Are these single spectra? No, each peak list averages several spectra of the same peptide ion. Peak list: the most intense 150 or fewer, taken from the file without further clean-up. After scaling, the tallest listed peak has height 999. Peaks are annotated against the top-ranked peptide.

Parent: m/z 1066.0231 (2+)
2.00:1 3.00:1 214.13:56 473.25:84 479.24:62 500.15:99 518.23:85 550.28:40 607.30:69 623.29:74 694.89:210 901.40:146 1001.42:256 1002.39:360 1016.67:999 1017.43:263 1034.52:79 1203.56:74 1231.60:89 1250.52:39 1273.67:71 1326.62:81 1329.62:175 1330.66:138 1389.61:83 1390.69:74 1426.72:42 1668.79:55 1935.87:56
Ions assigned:
y4 518.23
y10 1326.62
y17++ 1016.67
b11 1231.60
y4-H2O 500.15
b11-H2O++ 607.30
a6 550.28
a11 1203.56
Interpretation: VPPAVNQVEC[Carbamidomethyl]HPVWQQDK
Confidence in the match: 60%
Lower-ranked matches: anything else 40%

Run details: Organism: Zea mays. Spectra were acquired by HCD fragmentation. Fragment masses are of low resolution, good to about 0.5 m/z.